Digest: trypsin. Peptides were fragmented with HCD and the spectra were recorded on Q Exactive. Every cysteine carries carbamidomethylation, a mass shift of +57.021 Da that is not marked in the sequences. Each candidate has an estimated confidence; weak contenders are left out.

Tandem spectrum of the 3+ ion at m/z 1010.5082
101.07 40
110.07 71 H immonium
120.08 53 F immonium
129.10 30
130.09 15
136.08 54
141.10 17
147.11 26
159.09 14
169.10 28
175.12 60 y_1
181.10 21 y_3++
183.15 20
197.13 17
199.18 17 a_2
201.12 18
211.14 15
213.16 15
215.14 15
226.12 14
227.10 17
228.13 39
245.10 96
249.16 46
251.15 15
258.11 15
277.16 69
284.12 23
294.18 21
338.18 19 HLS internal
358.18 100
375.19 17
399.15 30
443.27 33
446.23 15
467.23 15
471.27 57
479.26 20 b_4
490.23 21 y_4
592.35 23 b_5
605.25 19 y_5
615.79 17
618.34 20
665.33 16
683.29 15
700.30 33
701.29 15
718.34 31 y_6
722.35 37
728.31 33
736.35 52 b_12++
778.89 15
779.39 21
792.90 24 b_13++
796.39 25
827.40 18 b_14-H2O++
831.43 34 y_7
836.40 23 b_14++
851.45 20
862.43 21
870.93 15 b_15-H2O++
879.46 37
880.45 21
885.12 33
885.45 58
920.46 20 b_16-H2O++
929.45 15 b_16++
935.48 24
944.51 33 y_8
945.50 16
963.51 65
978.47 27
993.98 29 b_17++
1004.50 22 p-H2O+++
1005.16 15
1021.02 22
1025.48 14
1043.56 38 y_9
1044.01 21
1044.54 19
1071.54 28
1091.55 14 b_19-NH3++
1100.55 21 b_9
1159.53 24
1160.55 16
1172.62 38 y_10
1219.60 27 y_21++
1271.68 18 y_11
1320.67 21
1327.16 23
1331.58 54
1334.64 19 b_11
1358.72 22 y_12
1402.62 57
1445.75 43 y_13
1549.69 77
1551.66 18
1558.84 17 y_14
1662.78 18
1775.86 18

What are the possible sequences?
LIDHLHNCPSFHLSSVEVLILDEADR, probability 99%

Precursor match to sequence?
The m/z calculates to 1010.5098, so the error is -1.6 ppm.

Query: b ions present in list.
b4, b5, b9, b11, b12, b13, b14, b16 and b17.

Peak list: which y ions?
y1, y3, y4, y5, y6, y7, y8, y9, y10, y11, y12, y13, y14 and y21.

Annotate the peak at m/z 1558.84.
The m/z 1558.84 peak is y_14, meaning the last 14 residues (LSSVEVLILDEADR), charge 1+.